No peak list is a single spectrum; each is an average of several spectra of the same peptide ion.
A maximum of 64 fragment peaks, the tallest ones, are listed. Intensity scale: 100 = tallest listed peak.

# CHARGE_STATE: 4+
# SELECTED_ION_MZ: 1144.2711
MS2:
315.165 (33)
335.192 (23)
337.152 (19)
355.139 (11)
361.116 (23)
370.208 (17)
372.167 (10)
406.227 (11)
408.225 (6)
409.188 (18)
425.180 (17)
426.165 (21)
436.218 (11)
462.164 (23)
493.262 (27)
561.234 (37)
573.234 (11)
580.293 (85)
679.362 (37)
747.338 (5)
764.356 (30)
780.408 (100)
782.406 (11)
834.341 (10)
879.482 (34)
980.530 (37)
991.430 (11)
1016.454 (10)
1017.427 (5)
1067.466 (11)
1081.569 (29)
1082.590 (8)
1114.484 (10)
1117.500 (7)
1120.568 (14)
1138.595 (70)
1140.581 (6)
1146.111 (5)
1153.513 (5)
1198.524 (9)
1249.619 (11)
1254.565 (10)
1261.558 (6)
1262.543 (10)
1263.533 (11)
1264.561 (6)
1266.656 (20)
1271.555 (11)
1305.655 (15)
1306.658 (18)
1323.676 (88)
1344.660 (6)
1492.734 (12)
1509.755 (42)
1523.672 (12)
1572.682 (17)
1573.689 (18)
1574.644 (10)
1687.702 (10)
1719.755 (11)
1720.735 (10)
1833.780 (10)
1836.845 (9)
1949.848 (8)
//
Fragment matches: 335.192: y3, 406.227: y4, 493.262: y5, 580.293: y6, 679.362: y7, 780.408: y8, 879.482: y9, 980.530: y10, 1081.569: y11, 1138.595: y12, 1266.656: y13, 1323.676: y14, 1509.755: y15, 315.165: b3, 561.234: b5, 1249.619: y13-17, 1305.655: y14-18, 1306.658: y14-17, 1492.734: y15-17, 1262.543: b12-18, 1263.533: b12-17, 361.116: NMD internal, 372.167: WGQ internal, 409.188: FNF internal, 425.180: NFY internal, 426.165: YFD internal, 462.164: TNMD internal, 573.234: FYFD internal, 1082.590: y11 M+1
Sequence: VTNMDPADTATYYCARDMIFNFYFDVWGQGTTVTVSSASTK
How sure: 90%
Other contenders: none close
Mods: none; Chemical formula: C203H297N49O66S3; Theoretical neutral mass: 4573.0552 Da; Backbone bonds with an ion: 15 of 40; Residues whose order the peaks leave open: V1-N3, M4-D5, P6-V26, S39-K41

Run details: The fragmentation method was HCD.